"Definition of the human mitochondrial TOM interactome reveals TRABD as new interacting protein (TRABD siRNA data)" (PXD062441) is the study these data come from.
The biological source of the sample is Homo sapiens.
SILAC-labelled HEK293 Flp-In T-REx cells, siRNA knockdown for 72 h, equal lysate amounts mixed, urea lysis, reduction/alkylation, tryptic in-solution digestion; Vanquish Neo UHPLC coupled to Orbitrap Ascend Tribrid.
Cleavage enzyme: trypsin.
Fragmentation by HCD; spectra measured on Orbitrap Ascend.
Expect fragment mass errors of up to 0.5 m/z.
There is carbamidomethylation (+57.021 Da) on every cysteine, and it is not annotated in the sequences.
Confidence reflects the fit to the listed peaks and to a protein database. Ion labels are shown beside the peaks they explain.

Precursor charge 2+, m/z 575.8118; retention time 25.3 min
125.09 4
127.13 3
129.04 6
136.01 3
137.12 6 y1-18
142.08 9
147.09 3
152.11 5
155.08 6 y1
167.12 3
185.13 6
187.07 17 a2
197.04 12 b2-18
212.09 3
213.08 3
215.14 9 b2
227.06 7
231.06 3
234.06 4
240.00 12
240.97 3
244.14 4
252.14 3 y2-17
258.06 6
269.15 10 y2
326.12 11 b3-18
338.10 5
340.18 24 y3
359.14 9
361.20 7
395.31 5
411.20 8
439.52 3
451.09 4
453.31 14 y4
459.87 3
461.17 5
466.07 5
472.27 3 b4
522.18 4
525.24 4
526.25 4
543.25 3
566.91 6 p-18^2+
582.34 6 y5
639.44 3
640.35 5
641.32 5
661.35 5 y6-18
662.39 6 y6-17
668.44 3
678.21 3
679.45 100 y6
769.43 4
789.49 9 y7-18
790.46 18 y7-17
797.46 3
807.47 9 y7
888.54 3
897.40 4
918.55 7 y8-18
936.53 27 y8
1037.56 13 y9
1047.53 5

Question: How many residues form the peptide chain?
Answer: 10 residues long.

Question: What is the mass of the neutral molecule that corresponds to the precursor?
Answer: A neutral mass of 1149.609 Da follows from (m/z − 1.00728) × 2.

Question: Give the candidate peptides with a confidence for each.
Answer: LTEQPELANK[+8.0142]
Match probability: 99%

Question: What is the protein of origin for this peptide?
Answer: Dihydrofolate reductase (DHFR, P00374), residues 100 to 109.